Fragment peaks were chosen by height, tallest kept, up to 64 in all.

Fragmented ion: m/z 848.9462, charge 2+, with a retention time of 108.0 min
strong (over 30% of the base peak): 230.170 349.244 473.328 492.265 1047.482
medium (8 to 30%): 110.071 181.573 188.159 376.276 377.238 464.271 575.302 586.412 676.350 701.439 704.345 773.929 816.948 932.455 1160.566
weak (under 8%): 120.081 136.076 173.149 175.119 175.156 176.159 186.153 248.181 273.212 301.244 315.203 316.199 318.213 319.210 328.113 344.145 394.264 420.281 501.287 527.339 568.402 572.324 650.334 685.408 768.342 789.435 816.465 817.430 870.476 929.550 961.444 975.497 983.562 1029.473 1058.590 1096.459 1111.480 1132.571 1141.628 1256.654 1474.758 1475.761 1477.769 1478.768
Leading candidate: [+229.1629]-FDM[+15.9949]ELDDLPK[+229.1629] (confident, 99%)
Mods: a TMT 6/10/11-plex tag on the N-terminus, oxidation on M3 and a TMT 6/10/11-plex tag on K10; Molecular formula: C70[13C]8H123N13[15N]2O24S; Calculated mass: 1695.8795 Da; Precursor mass error: -1.0 ppm; Backbone bonds with an ion: 9 of 9; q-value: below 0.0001; Precursor neutral mass: 1695.878 Da
Assigned peaks: F immonium = 120.08; whole tag = 230.17; internal LDD = 344.15; a1 = 349.24; y1 = 376.28; b1 = 377.24; a2 = 464.27; y2 = 473.33; b2 = 492.27; y3-H2O = 568.40; b3-CH4SO = 575.30; y3 = 586.41; y4 = 701.44; b4-CH4SO = 704.35; b4 = 768.34; y5 = 816.47; prec-CH4SO++ = 816.95; b5-CH4SO = 817.43; y6 = 929.55; b6-CH4SO = 932.46; b7-CH4SO = 1047.48; y7 = 1058.59; b7 = 1111.48; y8-CH4SO = 1141.63; b8-CH4SO = 1160.57; y9-CH4SO = 1256.65

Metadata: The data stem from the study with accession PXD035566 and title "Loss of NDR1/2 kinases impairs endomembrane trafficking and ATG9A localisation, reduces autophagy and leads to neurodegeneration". Sample: Mus musculus. Protein digestion was performed with trypsin. Instrument: Orbitrap Eclipse (fragmentation by HCD).